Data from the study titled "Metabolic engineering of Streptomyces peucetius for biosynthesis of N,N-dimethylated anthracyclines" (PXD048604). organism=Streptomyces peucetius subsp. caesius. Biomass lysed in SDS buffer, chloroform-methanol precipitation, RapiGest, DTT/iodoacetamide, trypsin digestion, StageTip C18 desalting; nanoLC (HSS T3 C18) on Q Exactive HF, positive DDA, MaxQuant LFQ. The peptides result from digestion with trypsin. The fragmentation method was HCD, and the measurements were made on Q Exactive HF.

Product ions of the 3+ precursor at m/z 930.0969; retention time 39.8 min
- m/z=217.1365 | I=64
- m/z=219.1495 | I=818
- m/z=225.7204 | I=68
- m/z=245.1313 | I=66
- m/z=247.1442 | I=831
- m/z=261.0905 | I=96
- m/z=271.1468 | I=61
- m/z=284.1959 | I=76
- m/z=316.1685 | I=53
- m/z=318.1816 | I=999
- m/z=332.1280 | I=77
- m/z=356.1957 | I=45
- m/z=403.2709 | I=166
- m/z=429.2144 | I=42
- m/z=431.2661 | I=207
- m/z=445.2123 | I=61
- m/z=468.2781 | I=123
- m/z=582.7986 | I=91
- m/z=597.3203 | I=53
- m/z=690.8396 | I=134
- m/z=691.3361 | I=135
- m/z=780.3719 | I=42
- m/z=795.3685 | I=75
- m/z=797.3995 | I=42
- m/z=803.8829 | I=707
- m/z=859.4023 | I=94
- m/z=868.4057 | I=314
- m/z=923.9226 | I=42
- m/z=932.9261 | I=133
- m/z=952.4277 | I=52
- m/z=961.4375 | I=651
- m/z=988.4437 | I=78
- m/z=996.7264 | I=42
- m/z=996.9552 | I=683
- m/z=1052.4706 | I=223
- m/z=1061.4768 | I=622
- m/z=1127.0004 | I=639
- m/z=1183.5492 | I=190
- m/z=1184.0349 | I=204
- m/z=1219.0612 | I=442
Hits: unknown